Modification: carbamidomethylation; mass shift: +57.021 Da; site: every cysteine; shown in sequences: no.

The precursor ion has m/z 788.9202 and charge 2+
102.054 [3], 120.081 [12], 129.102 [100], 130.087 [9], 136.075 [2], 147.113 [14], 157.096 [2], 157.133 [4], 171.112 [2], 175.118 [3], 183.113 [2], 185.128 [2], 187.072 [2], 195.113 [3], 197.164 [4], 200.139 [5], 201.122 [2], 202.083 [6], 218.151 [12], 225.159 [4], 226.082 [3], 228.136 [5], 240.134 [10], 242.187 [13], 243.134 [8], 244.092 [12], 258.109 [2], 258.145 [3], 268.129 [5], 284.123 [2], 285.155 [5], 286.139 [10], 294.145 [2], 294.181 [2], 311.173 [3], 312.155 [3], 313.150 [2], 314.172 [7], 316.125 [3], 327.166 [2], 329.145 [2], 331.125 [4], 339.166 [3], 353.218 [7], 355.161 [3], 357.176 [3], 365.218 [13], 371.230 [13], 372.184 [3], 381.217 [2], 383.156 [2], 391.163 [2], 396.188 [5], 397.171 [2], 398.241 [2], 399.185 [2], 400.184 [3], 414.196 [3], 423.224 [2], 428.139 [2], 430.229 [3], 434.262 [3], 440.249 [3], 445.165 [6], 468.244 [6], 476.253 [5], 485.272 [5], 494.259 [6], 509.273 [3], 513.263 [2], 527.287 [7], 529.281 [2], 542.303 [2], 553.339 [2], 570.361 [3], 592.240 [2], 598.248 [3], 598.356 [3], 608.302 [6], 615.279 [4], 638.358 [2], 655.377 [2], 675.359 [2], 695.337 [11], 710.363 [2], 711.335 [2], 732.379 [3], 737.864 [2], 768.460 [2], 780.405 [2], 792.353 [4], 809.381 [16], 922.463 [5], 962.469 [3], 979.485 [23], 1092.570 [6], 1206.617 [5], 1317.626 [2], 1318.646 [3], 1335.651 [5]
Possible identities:
1. LKENLGINSNEFAK (0.99)
Formula: C69H113N19O23
Ions assigned: 102.054 = imm E | 120.081 = imm F | 129.102 = y(1)-H2O | 130.087 = y(1)-NH3 | 147.113 = y(1) | 171.112 = int(LG) | 200.139 = y(2)-H2O | 201.122 = y(2)-NH3 | 202.083 = int(NS) | 218.151 = y(2) | 225.159 = b(2)-NH3 | 226.082 = int(EN-H2O) | 228.136 = int(NL) | 240.134 = int(KE-H2O) | 242.187 = b(2) | 244.092 = int(EN) | 258.145 = int(KE) | 285.155 = int(NLG) | 316.125 = int(NSN) | 331.125 = int(SNE) | 339.166 = int(ENL-H2O) | 353.218 = b(3)-H2O | 357.176 = int(ENL) | 365.218 = y(3) | 371.230 = b(3) | 391.163 = int(NEF) | 396.188 = y(7)-H2O++ | 398.241 = int(NLGI) | 414.196 = int(ENLG) | 445.165 = int(NSNE) | 468.244 = b(4)-NH3 | 476.253 = y(4)-H2O | 485.272 = b(4) | 494.259 = y(4) | 570.361 = a(5) | 598.356 = b(5) | 608.302 = y(5) | 638.358 = b(6)-NH3 | 655.377 = b(6) | 695.337 = y(6) | 732.379 = y(13)++ | 768.460 = b(7) | 780.405 = precursor-NH3++ | 792.353 = y(7)-NH3 | 809.381 = y(7) | 922.463 = y(8) | 979.485 = y(9) | 1092.570 = y(10) | 1206.617 = y(11) | 1335.651 = y(12)

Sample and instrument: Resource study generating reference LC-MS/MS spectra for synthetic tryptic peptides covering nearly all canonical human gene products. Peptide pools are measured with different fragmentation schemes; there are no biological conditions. Experimental condition: run type: standard. Fragmentation: HCD. The sample consists of synthetic peptides.